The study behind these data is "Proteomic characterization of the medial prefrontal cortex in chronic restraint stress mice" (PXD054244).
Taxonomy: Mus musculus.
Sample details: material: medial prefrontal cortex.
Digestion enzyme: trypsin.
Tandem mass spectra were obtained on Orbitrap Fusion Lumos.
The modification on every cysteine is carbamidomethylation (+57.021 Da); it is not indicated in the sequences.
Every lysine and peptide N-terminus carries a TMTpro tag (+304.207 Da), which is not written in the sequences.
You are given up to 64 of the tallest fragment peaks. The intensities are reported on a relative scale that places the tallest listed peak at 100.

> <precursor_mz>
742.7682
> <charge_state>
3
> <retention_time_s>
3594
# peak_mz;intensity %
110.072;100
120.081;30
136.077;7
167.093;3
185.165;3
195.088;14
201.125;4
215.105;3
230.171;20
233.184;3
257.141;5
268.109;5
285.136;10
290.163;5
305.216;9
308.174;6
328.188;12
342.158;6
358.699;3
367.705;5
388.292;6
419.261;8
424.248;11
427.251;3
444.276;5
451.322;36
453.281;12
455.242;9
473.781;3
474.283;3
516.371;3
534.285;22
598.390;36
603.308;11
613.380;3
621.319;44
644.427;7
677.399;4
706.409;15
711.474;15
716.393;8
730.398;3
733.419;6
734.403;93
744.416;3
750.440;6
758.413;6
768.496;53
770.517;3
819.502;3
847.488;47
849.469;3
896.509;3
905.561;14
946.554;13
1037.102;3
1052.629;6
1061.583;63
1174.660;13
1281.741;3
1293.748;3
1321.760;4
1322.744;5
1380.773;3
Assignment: NDSIIVDIFHGLFK (0.99)
Intensity explained: 83%; Bond coverage: 13 of 13; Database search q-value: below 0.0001; From protein: Ubiquitin carboxyl-terminal hydrolase 15 (Usp15, Q8R5H1); Location: 430-443; Species: Mus musculus
Peaks accounted for:
mz,ion
110.072,imm H
120.081,imm F
167.093,HG-28 internal
195.088,HG internal
201.125,SI internal
215.105,VD internal
257.141,FH-28 internal
285.136,FH internal
305.216,cleaved tag
308.174,HGL internal
328.188,IVD internal
342.158,FHG internal
419.261,b1
451.322,y1
453.281,y5^2+
455.242,IFHG internal
534.285,b2
598.390,y2
603.308,b3-18
621.319,b3
706.409,a4
711.474,y3
716.393,b4-18
734.403,b4
758.413,b11^2+
768.496,y4
847.488,b5
905.561,y5
946.554,b6
1052.629,y6
1061.583,b7
1174.660,b8